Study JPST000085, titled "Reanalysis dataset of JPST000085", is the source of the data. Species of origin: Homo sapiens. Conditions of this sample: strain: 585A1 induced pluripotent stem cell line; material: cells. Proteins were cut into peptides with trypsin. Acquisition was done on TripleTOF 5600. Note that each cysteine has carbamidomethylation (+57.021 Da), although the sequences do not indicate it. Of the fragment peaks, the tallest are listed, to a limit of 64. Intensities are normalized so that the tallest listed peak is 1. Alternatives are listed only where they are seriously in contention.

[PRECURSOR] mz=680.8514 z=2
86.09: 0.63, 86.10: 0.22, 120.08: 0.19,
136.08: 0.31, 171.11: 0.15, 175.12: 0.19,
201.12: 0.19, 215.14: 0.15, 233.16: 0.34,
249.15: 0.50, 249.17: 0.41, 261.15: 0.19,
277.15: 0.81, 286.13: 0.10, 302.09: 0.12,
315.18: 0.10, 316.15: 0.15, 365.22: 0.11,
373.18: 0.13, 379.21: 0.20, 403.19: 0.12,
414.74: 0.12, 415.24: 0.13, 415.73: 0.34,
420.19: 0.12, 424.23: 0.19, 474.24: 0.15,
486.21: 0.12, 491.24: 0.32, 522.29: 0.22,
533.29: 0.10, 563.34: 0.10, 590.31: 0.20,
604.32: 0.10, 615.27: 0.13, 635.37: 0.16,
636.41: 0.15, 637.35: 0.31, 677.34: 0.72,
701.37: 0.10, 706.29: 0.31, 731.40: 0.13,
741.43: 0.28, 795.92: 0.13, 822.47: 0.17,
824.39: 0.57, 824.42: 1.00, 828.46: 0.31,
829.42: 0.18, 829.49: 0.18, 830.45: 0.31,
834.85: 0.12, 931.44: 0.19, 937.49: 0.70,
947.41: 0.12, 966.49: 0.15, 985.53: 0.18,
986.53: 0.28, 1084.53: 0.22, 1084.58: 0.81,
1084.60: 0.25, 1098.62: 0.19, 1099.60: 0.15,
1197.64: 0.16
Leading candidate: YLFIFSVANMR
Confidence: 0.99
Mods: none
Calculated mass: 1359.7009 Da
From protein: mRNA turnover protein 4 homolog (MRTO4, Q9UKD2)
Precursor neutral mass: 1359.688 Da
Assignments:
86.09: 0.63 <imm. L/I>, 86.10: 0.22 <?>, 120.08: 0.19 <?>,
136.08: 0.31 <imm. Y>, 171.11: 0.15 <?>, 175.12: 0.19 <y1+>,
201.12: 0.19 <?>, 215.14: 0.15 <?>, 233.16: 0.34 <?>,
249.15: 0.50 <?>, 249.17: 0.41 <?>, 261.15: 0.19 <?>,
277.15: 0.81 <b2+>, 286.13: 0.10 <?>, 302.09: 0.12 <?>,
315.18: 0.10 <?>, 316.15: 0.15 <?>, 365.22: 0.11 <?>,
373.18: 0.13 <?>, 379.21: 0.20 <?>, 403.19: 0.12 <?>,
414.74: 0.12 <?>, 415.24: 0.13 <?>, 415.73: 0.34 <?>,
420.19: 0.12 <?>, 424.23: 0.19 <b3+>, 474.24: 0.15 <?>,
486.21: 0.12 <?>, 491.24: 0.32 <y4+>, 522.29: 0.22 <?>,
533.29: 0.10 <?>, 563.34: 0.10 <?>, 590.31: 0.20 <y5+>,
604.32: 0.10 <?>, 615.27: 0.13 <?>, 635.37: 0.16 <?>,
636.41: 0.15 <?>, 637.35: 0.31 <?>, 677.34: 0.72 <y6+>,
701.37: 0.10 <?>, 706.29: 0.31 <?>, 731.40: 0.13 <?>,
741.43: 0.28 <?>, 795.92: 0.13 <?>, 822.47: 0.17 <?>,
824.39: 0.57 <?>, 824.42: 1.00 <y7+>, 828.46: 0.31 <?>,
829.42: 0.18 <?>, 829.49: 0.18 <?>, 830.45: 0.31 <?>,
834.85: 0.12 <?>, 931.44: 0.19 <?>, 937.49: 0.70 <y8+>,
947.41: 0.12 <?>, 966.49: 0.15 <?>, 985.53: 0.18 <?>,
986.53: 0.28 <?>, 1084.53: 0.22 <?>, 1084.58: 0.81 <y9+>,
1084.60: 0.25 <?>, 1098.62: 0.19 <?>, 1099.60: 0.15 <?>,
1197.64: 0.16 <y10+>